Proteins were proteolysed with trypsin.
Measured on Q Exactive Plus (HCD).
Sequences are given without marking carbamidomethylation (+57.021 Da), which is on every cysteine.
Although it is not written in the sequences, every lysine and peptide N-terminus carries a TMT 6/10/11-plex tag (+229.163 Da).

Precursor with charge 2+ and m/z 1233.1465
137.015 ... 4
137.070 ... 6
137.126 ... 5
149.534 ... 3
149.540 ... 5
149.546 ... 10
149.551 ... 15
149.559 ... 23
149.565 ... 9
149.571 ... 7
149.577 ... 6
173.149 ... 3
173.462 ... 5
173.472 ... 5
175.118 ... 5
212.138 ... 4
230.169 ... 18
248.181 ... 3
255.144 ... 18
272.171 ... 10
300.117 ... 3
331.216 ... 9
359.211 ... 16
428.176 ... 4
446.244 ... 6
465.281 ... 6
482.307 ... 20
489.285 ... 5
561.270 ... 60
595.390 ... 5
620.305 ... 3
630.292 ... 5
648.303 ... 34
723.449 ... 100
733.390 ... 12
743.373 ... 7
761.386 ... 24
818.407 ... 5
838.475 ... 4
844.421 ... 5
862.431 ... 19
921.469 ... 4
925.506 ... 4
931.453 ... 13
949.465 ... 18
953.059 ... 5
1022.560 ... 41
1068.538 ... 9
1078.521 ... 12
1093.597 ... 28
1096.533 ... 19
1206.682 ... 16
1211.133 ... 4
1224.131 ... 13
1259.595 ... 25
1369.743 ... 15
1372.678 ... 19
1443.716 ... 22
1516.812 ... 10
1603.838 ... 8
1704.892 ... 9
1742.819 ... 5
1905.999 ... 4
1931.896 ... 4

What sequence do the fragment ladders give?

Precursor at m/z 1233.1465 and 2+, hence neutral mass 2464.278 Da.

y-ion series, C-terminus onward, starting at 19.018 (water plus a proton):
y1 175.118: +156.100 = R
y2 272.171: +97.053 = P
y4 482.307: +210.136 = a gap that fits L/I + P (order open)
y5 595.390: +113.083 = L/I
y 723.449: +128.059 = a gap that fits Q, or A + G (order open)
y 838.475: +115.026 = D
y 925.506: +87.031 = S
y 1022.560: +97.054 = P
y 1093.597: +71.037 = A
y 1206.682: +113.085 = L/I
y 1369.743: +163.061 = Y
y 1516.812: +147.069 = F
y 1603.838: +87.026 = S
y 1704.892: +101.054 = T
Beyond the last y ion, up to the whole peptide (MH+): 760.39 = a gap, not read here

The b ladder begins at 1.007 (a proton) and is read from the N-terminus:
b1 359.211: +358.204 = E with the terminal +229.16
b2 446.244: +87.033 = S
b3 561.270: +115.026 = D
b4 648.303: +87.033 = S
b5 761.386: +113.083 = L/I
b6 862.431: +101.045 = T
b7 949.465: +87.034 = S
b8 1096.533: +147.068 = F
b9 1259.595: +163.062 = Y
b10 1372.678: +113.083 = L/I
b11 1443.716: +71.038 = A
b 1742.819: +299.103 = a gap, not read here

Combined: ESDSLTSFYLAPSD[128.059]L[210.136]PR. These steps give only the mass of each gap. L = Leu or Ile.

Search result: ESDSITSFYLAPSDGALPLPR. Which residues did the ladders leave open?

GA weighs 128.059, for the gap of 128.059.
PL weighs 210.137, for the gap of 210.136.
The whole peptide comes to 2464.269 Da, against 2464.278 measured.

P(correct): 0.90
Interpreted peaks: 723.449 (y7), 561.270 (b3), 1022.560 (y10), 648.303 (b4), 1093.597 (y11), 1259.595 (b9), 761.386 (b5), 1443.716 (b11), 482.307 (y4), 862.431 (b6), 1372.678 (b10), 1096.533 (b8), 230.169 (intact tag), 255.144 (y2-NH3), 949.465 (b7), 1206.682 (y12), 359.211 (b1), 1369.743 (y13), 1224.131 (prec-H2O²⁺), 931.453 (b7-H2O), 733.390 (a5), 1078.521 (b8-H2O), 1516.812 (y14), 272.171 (y2), 1704.892 (y16), 1068.538 (a8), 331.216 (a1), 1603.838 (y15), 743.373 (b5-H2O), 446.244 (b2), 465.281 (y4-NH3), 595.390 (y5), 844.421 (b6-H2O), 175.118 (y1), 630.292 (b4-H2O), 1742.819 (b14), 838.475 (y8), 925.506 (y9), 921.469 (a7), 428.176 (internal PSDGA), 620.305 (a4), 300.117 (internal PSD)